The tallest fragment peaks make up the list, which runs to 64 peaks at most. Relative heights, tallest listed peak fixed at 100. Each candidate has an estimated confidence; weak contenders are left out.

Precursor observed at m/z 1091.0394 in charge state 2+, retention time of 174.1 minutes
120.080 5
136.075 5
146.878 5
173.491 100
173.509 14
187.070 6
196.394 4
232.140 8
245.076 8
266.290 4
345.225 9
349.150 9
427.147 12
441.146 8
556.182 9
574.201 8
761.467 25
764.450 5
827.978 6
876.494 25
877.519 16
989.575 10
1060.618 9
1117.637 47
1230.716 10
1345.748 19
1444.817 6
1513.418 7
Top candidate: EEADEYVDIGALN(deam)GIFVLGR (99%)
Modifications: deamidation on N13 | Monoisotopic mass: 2180.0637 Da | Mass error: +0.2 ppm | Backbone bonds with an ion: 11 of 19 | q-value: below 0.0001 | From protein: ATP-citrate synthase (Acly, Q91V92) | Location: 1036-1055 | Neutral mass: 2180.064 Da | Residues the ladder does not order: E1-E5, G14-V17, G19-R20
Annotation:
120.080 5 imm(F)
136.075 5 imm(Y)
146.878 5 ?
173.491 100 ?
173.509 14 ?
187.070 6 int. AD
196.394 4 ?
232.140 8 y2
245.076 8 int. DE
266.290 4 ?
345.225 9 y3
349.150 9 ?
427.147 12 b4-H2O
441.146 8 ?
556.182 9 ?
574.201 8 b5
761.467 25 y7
764.450 5 ?
827.978 6 ?
876.494 25 y8
877.519 16 ?
989.575 10 y9
1060.618 9 y10
1117.637 47 y11
1230.716 10 y12
1345.748 19 y13
1444.817 6 y14
1513.418 7 ?

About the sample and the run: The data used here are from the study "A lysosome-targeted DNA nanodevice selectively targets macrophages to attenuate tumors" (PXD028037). Source species: Mus musculus. The study asks why tumor-associated macrophages cross-present antigens poorly, linking this to hyperactive lysosomal cysteine protease activity, and tests a lysosome-targeted DNA nanodevice (E64-DNA) that inhibits these proteases in mouse tumor models. Proteomics compared whole-cell lysates of M1 and M2 bone marrow-derived macrophages and sorted M1-like and M2-like tumor-associated macrophages. The sample was digested using trypsin. Spectra were recorded on Orbitrap Fusion Lumos using HCD fragmentation.